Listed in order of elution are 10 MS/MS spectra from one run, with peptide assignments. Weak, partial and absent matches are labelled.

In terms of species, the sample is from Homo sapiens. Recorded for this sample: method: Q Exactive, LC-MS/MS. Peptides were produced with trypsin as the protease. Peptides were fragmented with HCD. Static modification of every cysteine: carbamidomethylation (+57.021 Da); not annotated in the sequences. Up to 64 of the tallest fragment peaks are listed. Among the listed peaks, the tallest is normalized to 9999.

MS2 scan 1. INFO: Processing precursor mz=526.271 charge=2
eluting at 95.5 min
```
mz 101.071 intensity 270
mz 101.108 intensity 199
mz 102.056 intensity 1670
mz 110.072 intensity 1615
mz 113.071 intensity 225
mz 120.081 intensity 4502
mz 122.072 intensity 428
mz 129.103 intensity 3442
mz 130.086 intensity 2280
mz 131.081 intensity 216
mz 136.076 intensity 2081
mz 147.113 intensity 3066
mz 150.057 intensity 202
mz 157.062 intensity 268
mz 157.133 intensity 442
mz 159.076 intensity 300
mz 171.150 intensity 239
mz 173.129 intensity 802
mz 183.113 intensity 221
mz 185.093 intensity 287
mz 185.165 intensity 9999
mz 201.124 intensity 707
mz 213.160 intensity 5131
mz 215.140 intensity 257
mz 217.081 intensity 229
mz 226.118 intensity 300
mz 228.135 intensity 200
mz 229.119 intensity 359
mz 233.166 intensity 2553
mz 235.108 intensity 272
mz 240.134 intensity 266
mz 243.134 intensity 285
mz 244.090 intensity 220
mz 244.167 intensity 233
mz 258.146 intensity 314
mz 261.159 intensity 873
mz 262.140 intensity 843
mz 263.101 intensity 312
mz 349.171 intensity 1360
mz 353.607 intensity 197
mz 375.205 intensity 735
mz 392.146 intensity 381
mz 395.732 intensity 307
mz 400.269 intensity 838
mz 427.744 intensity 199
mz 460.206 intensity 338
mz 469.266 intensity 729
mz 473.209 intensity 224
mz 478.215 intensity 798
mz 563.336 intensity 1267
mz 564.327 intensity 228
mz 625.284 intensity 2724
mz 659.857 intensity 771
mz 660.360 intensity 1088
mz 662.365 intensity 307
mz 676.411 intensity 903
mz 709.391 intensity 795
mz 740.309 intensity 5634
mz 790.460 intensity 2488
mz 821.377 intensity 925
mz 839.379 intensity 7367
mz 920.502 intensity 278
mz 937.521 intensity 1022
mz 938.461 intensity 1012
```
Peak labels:
- 147.113: y1+ +K
- 262.140: y2+ +D
- 349.171: y3+ +S
- 478.215: y4+ +E
- 625.284: y5+ +F
- 740.309: y6+ +N(deam)
- 839.379: y7+ +V
- 213.160: b2+ +LV
- 129.103: y1-H2O+
- 130.086: y1-NH3+
- 460.206: y4-H2O+
- 185.165: a2+
- 217.081: internal ES
- 235.108: internal N(deam)F-CO
- 263.101: internal N(deam)F
- 392.146: internal N(deam)FE
- 101.108: Imm-K
- 102.056: Imm-E
- 120.081: Imm-F
Ranking:
* LVVN(deam)FESDK, 0.99
Formula: C47H74N10O17

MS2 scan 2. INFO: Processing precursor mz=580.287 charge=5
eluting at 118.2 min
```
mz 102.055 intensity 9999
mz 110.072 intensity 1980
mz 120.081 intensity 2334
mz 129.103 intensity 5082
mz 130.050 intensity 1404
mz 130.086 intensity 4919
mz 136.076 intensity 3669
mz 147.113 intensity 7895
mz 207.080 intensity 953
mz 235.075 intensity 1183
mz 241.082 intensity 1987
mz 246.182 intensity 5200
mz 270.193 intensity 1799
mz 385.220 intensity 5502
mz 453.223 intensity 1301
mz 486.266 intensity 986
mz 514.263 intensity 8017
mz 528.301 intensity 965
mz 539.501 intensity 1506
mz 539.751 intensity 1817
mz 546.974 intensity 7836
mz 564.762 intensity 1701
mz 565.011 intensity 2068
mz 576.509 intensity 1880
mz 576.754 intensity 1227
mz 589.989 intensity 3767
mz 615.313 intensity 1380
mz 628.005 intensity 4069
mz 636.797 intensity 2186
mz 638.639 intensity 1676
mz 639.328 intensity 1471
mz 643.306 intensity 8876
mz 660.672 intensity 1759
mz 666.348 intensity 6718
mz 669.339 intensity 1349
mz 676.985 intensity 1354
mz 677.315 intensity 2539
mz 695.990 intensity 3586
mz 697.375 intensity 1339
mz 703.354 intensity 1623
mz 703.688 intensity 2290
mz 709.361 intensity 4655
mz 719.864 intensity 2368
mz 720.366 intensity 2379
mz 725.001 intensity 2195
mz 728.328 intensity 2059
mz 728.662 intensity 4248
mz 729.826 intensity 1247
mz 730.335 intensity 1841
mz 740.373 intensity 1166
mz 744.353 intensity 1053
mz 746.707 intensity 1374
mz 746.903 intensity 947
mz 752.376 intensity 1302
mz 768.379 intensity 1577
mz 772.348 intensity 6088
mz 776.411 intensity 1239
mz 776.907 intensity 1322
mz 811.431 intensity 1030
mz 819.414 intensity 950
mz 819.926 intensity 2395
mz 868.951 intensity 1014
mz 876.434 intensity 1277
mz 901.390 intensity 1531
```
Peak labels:
- 147.113: y1+ +K
- 246.182: y2+ +V
- 546.974: y15+++
- 589.989: y16+++ +E
- 628.005: y17+++ +N
- 666.348: y18+++ +D
- 709.361: y19+++ +E
- 752.376: y20+++ +E
- 270.193: b2+ +RL
- 385.220: b3+ +D
- 514.263: b4+ +E
- 643.306: b5+ +E
- 772.348: b6+ +E
- 901.390: b7+ +E
- 129.103: y1-H2O+
- 130.086: y1-NH3+
- 486.266: a4+
- 615.313: a5+
- 744.353: a6+
- 102.055: Imm-E
Ranking:
* RLDEEEEDNEGGEWERVRGGVPLVK, 0.90
Formula: C122H193N37O45

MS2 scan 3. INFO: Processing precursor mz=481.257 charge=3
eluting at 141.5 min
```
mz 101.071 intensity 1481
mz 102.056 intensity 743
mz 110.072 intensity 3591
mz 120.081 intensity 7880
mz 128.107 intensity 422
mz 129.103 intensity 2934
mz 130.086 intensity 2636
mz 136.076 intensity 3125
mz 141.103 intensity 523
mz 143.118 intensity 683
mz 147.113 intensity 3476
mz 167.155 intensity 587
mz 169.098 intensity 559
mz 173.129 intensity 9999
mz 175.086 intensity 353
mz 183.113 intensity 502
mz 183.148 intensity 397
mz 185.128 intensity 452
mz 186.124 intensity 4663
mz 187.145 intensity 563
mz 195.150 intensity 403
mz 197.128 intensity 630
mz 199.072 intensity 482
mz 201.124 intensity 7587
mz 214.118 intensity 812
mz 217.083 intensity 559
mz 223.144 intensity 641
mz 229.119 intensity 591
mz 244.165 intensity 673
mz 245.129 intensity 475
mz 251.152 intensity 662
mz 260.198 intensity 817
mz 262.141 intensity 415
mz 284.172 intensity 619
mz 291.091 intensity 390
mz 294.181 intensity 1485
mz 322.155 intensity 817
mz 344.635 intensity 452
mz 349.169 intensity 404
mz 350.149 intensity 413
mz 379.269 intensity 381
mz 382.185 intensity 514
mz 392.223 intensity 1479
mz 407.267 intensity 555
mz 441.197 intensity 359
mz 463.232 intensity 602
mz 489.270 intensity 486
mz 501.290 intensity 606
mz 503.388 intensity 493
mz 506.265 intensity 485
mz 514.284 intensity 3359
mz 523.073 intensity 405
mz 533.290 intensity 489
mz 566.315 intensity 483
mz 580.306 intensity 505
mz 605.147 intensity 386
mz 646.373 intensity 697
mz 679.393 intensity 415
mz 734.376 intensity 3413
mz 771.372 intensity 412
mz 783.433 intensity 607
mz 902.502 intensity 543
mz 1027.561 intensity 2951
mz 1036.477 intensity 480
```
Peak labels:
- 147.113: y1+ +K
- 262.141: y2+ +D
- 349.169: y3+ +S
- 533.290: y5+ +AL
- 646.373: y6+ +L
- 783.433: y7+ +H
- 392.223: y7++
- 1027.561: y9+ +PF
- 514.284: y9++
- 201.124: b2+ +TV
- 129.103: y1-H2O+
- 130.086: y1-NH3+
- 183.113: b2-H2O+
- 173.129: a2+
- 185.128: internal LA
- 197.128: internal VP
- 245.129: internal PF
- 251.152: internal HL
- 382.185: internal PFH
- 679.393: internal PFHLAL
- 110.072: Imm-H
- 120.081: Imm-F
Ranking:
* TVN(deam)VPFHLALSDK, 0.80
* TVNVPFHLALSDK as its M+1 isotope, 0.10
Deamidation and a 13C precursor both add about 1 Da.

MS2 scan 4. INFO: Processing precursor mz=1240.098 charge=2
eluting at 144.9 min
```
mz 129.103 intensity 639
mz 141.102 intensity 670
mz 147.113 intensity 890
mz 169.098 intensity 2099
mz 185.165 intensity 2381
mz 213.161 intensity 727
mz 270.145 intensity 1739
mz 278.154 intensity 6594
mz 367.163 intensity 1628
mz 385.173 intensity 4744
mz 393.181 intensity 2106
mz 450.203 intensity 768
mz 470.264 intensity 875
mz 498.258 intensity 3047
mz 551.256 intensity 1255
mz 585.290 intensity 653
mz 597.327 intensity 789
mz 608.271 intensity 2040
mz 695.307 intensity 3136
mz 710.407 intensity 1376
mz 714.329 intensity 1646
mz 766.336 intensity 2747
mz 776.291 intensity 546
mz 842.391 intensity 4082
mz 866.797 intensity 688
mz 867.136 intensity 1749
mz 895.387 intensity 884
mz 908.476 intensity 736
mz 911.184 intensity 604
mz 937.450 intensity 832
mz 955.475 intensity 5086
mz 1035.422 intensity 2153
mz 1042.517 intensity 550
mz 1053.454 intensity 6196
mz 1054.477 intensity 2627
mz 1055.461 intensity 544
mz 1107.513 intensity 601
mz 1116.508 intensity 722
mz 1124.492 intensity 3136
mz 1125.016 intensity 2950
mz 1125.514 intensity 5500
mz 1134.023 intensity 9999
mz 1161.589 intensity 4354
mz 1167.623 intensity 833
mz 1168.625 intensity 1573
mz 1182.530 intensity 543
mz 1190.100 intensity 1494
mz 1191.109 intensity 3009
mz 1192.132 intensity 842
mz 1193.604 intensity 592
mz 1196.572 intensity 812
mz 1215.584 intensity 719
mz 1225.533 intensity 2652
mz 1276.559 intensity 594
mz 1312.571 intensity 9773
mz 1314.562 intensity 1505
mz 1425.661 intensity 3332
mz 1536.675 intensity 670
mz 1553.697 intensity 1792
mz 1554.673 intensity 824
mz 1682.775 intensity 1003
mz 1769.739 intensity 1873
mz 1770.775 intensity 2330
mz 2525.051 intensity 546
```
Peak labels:
- 147.113: y1+ +K
- 278.154: y2+ +M
- 393.181: y3+ +N(deam)
- 450.203: y4+ +G
- 551.256: y5+ +T
- 608.271: y6+ +G
- 695.307: y7+ +S
- 766.336: y8+ +A
- 895.387: y9+ +E
- 1053.454: y11+ +GT
- 1124.492: y12+ +A
- 1225.533: y13+ +T
- 1312.571: y14+ +S
- 1425.661: y15+ +I
- 1553.697: y16+ +Q
- 1682.775: y17+ +E
- 1134.023: y23++
- 213.161: b2+ +VI
- 597.327: b6+
- 710.407: b7+ +L
- 1167.623: b11+
- 129.103: y1-H2O+
- 1035.422: y11-H2O+
- 1536.675: y16-NH3+
- 1125.016: y23-H2O++
- 1125.514: y23-NH3++
- 908.476: b9-H2O+
- 185.165: a2+
- 141.102: internal PA-CO
- 169.098: internal PA
- 270.145: internal PAT
- 385.173: internal PATD
- 498.258: internal PATDL
- 585.290: internal PATDLS
Ranking:
* VIPATDLSEQISTAGTEASGTGN(deam)MK, 0.99
Formula: C102H171N27O42S

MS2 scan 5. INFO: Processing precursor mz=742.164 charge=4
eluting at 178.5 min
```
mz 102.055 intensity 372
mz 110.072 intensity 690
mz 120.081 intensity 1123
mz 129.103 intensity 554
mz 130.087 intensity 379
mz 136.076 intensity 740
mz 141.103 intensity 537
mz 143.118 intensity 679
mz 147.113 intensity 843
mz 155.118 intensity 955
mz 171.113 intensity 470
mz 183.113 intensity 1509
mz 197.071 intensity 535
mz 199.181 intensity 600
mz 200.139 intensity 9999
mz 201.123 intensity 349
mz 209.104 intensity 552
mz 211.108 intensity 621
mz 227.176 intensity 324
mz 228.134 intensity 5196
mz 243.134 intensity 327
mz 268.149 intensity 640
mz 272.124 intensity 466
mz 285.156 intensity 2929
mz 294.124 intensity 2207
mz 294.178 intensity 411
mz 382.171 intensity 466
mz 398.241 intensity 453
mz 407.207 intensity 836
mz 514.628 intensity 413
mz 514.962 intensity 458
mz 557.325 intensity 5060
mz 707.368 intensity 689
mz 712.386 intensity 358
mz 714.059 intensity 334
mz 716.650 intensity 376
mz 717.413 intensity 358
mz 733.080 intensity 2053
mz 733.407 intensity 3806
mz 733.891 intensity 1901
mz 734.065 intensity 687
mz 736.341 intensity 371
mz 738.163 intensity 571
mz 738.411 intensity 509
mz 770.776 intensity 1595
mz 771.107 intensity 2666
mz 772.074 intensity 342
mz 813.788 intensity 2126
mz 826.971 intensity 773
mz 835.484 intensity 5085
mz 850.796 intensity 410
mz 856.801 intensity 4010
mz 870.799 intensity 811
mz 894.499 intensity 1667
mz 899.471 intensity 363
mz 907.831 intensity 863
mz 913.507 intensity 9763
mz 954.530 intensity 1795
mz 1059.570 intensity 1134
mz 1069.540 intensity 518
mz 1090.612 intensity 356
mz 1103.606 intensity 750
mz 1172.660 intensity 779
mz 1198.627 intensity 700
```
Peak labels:
- 147.113: y1+ +K
- 835.484: y14++
- 557.325: y14+++
- 733.080: y19+++
- 770.776: y20+++ +L
- 813.788: y21+++ +E
- 856.801: y22+++ +E
- 894.499: y23+++ +L
- 913.507: y24+++ +G
- 228.134: b2+ +NL
- 285.156: b3+ +G
- 398.241: b4+ +L
- 129.103: y1-H2O+
- 130.087: y1-NH3+
- 826.971: y14-NH3++
- 211.108: b2-NH3+
- 200.139: a2+
- 143.118: internal LG-CO
- 171.113: internal LG
- 243.134: internal LE
- 102.055: Imm-E
- 120.081: Imm-F
- 771.107: y20+++ iso1
Ranking:
* NLGLEELGIELDPRGRIPVNTRFQTK, 0.90
Formula: C130H217N39O40

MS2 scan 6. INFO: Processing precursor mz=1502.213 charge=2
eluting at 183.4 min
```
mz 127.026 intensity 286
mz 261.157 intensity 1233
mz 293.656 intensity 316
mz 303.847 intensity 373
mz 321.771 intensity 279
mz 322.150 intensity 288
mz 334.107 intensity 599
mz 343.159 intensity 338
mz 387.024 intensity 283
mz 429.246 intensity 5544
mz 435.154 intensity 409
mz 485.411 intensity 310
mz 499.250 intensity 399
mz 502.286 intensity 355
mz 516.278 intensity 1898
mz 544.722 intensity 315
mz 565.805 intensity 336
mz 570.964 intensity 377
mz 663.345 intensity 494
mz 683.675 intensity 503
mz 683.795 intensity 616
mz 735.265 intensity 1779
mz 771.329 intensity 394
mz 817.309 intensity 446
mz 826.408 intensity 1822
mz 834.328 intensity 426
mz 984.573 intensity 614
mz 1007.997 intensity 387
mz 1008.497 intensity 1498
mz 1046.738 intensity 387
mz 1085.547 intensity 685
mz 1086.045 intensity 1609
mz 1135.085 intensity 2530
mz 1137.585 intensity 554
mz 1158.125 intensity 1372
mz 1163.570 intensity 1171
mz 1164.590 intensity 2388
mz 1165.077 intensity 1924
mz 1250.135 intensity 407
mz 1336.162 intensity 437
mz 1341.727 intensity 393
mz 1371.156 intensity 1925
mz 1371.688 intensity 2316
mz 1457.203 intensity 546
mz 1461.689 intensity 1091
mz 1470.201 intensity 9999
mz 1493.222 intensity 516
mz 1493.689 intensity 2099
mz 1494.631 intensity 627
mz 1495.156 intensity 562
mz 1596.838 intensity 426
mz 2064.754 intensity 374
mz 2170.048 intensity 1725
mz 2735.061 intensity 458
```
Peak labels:
- 261.157: y2+ +NK
- 429.246: y4+ +PA
- 516.278: y5+ +S
- 663.345: y6+ +F
- 826.408: y7+ +Y
- 1137.585: y10+ +PTI
- 1596.838: y14+
- 1085.547: y19++
- 1135.085: y20++ +V
- 334.107: b3+ +M(ox)DA
- 435.154: b4+ +T
- 735.265: b7+ +AND
- 834.328: b8+ +V
- 499.250: y5-NH3+
- 817.309: b8-NH3+
- 1493.222: p-H2O++
- 1493.689: p-NH3++
- 1086.045: y19++ iso1
Ranking:
* M(ox)DATANDVPSPYEVRGFPTIYFSPANK, 0.90
Formula: C135H199N33O43S

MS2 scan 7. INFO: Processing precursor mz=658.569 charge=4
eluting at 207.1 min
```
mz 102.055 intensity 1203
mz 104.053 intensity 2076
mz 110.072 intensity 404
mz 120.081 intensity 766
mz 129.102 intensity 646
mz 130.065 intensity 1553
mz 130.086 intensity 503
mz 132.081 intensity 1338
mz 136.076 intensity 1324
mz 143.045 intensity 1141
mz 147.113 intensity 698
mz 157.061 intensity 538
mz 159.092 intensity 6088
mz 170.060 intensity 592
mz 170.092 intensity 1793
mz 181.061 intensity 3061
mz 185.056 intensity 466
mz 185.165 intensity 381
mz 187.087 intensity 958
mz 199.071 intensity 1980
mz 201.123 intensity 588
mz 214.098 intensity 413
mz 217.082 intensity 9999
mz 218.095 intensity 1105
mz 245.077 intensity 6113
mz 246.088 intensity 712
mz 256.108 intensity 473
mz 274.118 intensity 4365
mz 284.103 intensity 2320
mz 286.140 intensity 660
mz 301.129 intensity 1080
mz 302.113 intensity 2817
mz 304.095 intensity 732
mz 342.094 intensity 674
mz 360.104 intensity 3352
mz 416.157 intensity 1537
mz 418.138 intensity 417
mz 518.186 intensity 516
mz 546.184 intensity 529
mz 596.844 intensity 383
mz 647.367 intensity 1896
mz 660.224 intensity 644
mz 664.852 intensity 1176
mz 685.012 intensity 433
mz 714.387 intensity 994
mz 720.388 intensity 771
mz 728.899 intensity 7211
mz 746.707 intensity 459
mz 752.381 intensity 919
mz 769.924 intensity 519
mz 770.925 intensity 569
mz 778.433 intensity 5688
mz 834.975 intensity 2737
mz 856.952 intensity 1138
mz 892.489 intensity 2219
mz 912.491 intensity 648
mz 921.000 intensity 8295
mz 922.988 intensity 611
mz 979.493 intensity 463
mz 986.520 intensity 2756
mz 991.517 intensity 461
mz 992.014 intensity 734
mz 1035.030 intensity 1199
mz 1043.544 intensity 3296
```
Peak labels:
- 147.113: y1+ +K
- 596.844: y9++
- 647.367: y10++ +T
- 728.899: y11++ +Y
- 778.433: y12++ +V
- 834.975: y13++ +I
- 892.489: y14++ +D
- 921.000: y15++ +G
- 986.520: y16++ +M
- 1043.544: y17++ +N
- 245.077: b2+ +DE
- 360.104: b3+ +D
- 546.184: b4+ +W
- 660.224: b5+ +N
- 129.102: y1-H2O+
- 130.086: y1-NH3+
- 720.388: y11-NH3++
- 769.924: y12-NH3++
- 912.491: y15-NH3++
- 1035.030: y17-NH3++
- 342.094: b3-H2O+
- 217.082: a2+
- 518.186: a4+
- 218.095: internal NM-CO
- 246.088: internal NM
- 274.118: internal DW-CO
- 286.140: internal GDI
- 301.129: internal WN
- 302.113: internal DW
- 304.095: internal MGD
- 416.157: internal DWN
- 418.138: internal NMGD
- 102.055: Imm-E
- 104.053: Imm-M
- 136.076: Imm-Y
- 159.092: Imm-W
Ranking:
* DEDWNMGDIVYTLTNRRYLEK, 0.99
Formula: C115H175N31O38S

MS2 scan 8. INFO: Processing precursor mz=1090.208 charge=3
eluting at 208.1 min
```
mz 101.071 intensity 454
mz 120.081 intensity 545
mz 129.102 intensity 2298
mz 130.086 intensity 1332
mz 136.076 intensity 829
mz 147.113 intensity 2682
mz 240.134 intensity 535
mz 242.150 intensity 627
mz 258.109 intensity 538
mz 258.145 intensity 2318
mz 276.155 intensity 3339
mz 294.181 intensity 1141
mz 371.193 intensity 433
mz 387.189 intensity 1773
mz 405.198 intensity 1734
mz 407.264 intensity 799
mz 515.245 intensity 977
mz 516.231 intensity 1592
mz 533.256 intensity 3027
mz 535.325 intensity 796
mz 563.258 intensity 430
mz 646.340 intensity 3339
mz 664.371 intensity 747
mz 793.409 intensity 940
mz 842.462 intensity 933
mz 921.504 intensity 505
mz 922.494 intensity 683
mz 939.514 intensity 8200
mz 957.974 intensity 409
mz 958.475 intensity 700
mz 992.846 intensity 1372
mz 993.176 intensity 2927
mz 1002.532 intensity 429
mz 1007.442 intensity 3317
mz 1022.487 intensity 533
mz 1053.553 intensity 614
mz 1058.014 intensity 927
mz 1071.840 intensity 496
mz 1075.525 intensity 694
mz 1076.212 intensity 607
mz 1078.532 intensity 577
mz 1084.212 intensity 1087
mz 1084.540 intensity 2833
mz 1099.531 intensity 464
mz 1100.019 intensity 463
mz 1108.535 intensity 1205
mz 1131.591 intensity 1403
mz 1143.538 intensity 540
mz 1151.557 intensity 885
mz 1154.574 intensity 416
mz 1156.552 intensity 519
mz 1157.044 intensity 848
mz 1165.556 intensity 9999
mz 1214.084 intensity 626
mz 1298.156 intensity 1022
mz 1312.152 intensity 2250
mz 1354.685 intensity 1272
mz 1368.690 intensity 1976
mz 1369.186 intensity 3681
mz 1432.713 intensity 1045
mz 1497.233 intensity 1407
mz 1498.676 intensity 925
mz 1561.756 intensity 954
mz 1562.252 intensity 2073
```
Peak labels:
- 147.113: y1+ +K
- 276.155: y2+ +E
- 405.198: y3+ +E
- 533.256: y4+ +Q
- 646.340: y5+ +I
- 842.462: y7+ +PV
- 939.514: y8+ +P
- 1053.553: y9+ +N
- 1354.685: y12+ +EAT
- 1131.591: y19++
- 992.846: y26+++
- 563.258: b5+
- 1007.442: b9+
- 957.974: b16++
- 1022.487: b17++ +E
- 1058.014: b18++ +A
- 1108.535: b19++ +T
- 1165.556: b20++ +N
- 1214.084: b21++ +P
- 1312.152: b23++ +PV
- 1368.690: b24++ +I
- 1432.713: b25++ +Q
- 1497.233: b26++ +E
- 1561.756: b27++ +E
- 129.102: y1-H2O+
- 130.086: y1-NH3+
- 258.145: y2-H2O+
- 387.189: y3-H2O+
- 515.245: y4-H2O+
- 516.231: y4-NH3+
- 921.504: y8-H2O+
- 922.494: y8-NH3+
- 1099.531: b19-H2O++
- 1100.019: b19-NH3++
- 1156.552: b20-H2O++
- 1157.044: b20-NH3++
- 1084.212: p-H2O+++
- 1084.540: p-NH3+++
- 242.150: internal LQ
- 258.109: internal QE
- 294.181: internal PPV
- 371.193: internal IQE
- 407.264: internal PPVI
- 535.325: internal PPVIQ
- 664.371: internal PPVIQE
- 101.071: Imm-Q
- 120.081: Imm-F
- 136.076: Imm-Y
- 958.475: b16++ iso1
- 993.176: y26+++ iso1
- 1369.186: b24++ iso1
- 1562.252: b27++ iso1
Ranking:
* YEGGRELSDFISYLQREATNPPVIQEEK, 0.90
Formula: C144H222N38O49

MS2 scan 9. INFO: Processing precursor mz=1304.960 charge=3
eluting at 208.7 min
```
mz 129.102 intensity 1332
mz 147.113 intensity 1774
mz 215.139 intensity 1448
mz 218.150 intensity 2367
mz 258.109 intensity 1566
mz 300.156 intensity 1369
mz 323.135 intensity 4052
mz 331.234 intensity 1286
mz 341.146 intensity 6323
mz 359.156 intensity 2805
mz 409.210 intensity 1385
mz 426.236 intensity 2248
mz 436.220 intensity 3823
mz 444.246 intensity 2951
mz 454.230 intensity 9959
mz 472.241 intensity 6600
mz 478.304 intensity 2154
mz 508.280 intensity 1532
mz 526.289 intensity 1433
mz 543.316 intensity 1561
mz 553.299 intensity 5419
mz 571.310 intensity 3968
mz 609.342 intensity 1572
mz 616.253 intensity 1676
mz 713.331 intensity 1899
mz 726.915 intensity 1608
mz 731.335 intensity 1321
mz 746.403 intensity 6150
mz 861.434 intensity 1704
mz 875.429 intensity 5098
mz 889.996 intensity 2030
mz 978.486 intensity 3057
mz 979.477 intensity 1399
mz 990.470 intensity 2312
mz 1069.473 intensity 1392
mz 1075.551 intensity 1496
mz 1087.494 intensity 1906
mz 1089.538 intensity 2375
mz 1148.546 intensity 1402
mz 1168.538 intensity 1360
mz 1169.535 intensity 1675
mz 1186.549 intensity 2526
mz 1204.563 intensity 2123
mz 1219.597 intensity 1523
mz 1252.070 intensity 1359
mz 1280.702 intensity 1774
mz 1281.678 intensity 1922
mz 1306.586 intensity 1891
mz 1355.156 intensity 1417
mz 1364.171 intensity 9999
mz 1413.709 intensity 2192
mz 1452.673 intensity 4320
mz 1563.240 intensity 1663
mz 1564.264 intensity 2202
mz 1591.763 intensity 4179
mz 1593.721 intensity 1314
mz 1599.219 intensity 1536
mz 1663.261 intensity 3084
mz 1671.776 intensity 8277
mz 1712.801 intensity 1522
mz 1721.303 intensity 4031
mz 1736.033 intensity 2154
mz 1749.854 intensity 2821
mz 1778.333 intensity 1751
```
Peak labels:
- 147.113: y1+ +K
- 218.150: y2+ +A
- 331.234: y3+ +I
- 478.304: y4+ +F
- 609.342: y5+ +M
- 746.403: y6+ +H
- 861.434: y7+ +D
- 990.470: y8+ +E
- 1089.538: y9+ +V
- 1204.563: y10+ +D
- 1452.673: y12+ +FT
- 1749.854: y15+ +PTV
- 875.429: y15++
- 1364.171: y23++
- 1413.709: y24++ +V
- 1563.240: y27++ +GNQ
- 1591.763: y28++ +G
- 1671.776: y29++ +C
- 1721.303: y30++ +V
- 258.109: b3+ +EGA
- 359.156: b4+ +T
- 472.241: b5+ +L
- 571.310: b6+ +V
- 731.335: b7+ +C
- 1087.494: b11+
- 1186.549: b12+ +V
- 1355.156: b25++
- 129.102: y1-H2O+
- 1663.261: y29-NH3++
- 1712.801: y30-NH3++
- 341.146: b4-H2O+
- 454.230: b5-H2O+
- 553.299: b6-H2O+
- 713.331: b7-H2O+
- 1069.473: b11-H2O+
- 1168.538: b12-H2O+
- 1169.535: b12-NH3+
- 444.246: a5+
- 543.316: a6+
- 215.139: internal TL
Ranking:
* EGATLVCGGNQVPRPGFFFEPTVFTDVEDHMFIAK, 0.99
Formula: C178H262N44O52S2

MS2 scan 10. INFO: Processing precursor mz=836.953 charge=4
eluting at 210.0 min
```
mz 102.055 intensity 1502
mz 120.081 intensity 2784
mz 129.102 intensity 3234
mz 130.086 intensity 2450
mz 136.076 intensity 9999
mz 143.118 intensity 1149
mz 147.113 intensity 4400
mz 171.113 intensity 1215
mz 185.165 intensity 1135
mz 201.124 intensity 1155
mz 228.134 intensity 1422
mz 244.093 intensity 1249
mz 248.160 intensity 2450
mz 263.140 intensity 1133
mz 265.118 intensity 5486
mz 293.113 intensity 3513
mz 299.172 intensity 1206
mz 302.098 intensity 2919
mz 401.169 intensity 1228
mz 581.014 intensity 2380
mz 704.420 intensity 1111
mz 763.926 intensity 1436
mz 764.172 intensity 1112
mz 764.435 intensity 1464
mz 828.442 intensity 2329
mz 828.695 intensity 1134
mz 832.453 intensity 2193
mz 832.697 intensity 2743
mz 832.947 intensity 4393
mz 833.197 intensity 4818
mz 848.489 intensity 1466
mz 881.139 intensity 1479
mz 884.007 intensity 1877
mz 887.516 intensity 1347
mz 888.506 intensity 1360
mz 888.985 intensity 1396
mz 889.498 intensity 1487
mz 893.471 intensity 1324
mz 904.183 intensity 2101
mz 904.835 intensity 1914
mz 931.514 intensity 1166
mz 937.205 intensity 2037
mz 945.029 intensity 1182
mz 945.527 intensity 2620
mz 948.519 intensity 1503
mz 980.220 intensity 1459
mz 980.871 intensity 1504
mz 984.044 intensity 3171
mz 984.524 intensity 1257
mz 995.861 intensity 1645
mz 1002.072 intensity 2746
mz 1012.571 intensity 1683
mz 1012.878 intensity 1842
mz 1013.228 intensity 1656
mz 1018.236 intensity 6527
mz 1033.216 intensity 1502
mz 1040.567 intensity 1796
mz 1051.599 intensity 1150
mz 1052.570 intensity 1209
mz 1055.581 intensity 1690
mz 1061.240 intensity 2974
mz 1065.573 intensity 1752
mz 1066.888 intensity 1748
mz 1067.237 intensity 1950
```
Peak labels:
- 147.113: y1+ +K
- 248.160: y2+ +T
- 704.420: y6+
- 581.014: y15+++
- 904.183: y24+++
- 937.205: y25+++ +V
- 980.220: y26+++ +E
- 1018.236: y27+++ +N
- 763.926: y27++++
- 1061.240: y28+++ +E
- 293.113: b2+ +YE
- 881.139: b23+++
- 1033.216: b27+++
- 1066.888: b28+++ +T
- 129.102: y1-H2O+
- 130.086: y1-NH3+
- 265.118: a2+
- 832.453: p-H2O++++
- 832.697: p-NH3++++
- 143.118: internal VA-CO
- 171.113: internal VA
- 228.134: internal IN
- 244.093: internal EN
- 102.055: Imm-E
- 136.076: Imm-Y
- 764.172: y27++++ iso1
- 832.947: p-NH3++++ iso1
- 833.197: p-NH3++++ iso2
Ranking:
* YENEVALRQSVEADINGLRRVLDELTLTK, 0.90
Formula: C144H242N42O49